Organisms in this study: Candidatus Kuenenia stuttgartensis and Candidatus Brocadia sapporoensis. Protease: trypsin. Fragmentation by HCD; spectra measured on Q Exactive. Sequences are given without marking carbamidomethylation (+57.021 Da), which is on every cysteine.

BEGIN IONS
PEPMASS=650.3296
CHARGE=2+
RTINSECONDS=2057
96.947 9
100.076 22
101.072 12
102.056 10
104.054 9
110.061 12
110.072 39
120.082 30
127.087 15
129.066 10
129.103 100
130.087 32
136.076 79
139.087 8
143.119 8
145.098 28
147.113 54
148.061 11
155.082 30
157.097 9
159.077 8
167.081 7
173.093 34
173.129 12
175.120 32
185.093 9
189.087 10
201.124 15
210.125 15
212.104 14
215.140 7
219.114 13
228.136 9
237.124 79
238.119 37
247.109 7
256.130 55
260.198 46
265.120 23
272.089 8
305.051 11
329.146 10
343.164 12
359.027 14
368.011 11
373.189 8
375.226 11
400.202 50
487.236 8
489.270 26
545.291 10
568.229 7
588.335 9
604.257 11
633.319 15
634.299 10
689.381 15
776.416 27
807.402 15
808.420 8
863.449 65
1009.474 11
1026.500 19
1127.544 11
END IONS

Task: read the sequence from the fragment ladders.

The precursor ion (m/z 650.3296, charge 2+) has a neutral mass of 1298.645 Da.

y ladder from the C-terminus, baseline water + proton = 19.018:
y1 147.113: +128.095 = K
y2 260.198: +113.085 = L/I
y3 375.226: +115.028 = D
y4 489.270: +114.044 = N
y5 588.335: +99.065 = V
y6 689.381: +101.046 = T
y7 776.416: +87.035 = S
y8 863.449: +87.033 = S
y9 1026.500: +163.051 = Y
y10 1127.544: +101.044 = T
Final y -> MH+: 172.11 = a stretch that the mass alone does not identify

Partial sequence: {172.11}TYSSTVNDLK. Leu and Ile weigh the same, so both are written L.

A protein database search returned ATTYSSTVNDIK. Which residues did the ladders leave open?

172.11: AT, 172.085 by calculation
The whole peptide comes to 1298.635 Da, against 1298.645 measured.

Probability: 99%
Explained peaks: {"y1-H2O": 129.103, "y1-NH3": 130.087, "immonium Y": 136.076, "a2": 145.098, "y1": 147.113, "b2-H2O": 155.082, "b2": 173.093, "internal-TV-CO": 173.129, "internal-ST": 189.087, "internal-TV": 201.124, "internal-TY-CO": 237.124, "internal-TY-H2O": 247.109, "b3-H2O": 256.130, "y2": 260.198, "internal-TY": 265.120, "internal-VND": 329.146, "internal-NDI": 343.164, "y3": 375.226, "y4": 489.270, "y5": 588.335, "y6": 689.381, "y7": 776.416, "y8": 863.449, "y9-NH3": 1009.474, "y9": 1026.500, "y10": 1127.544}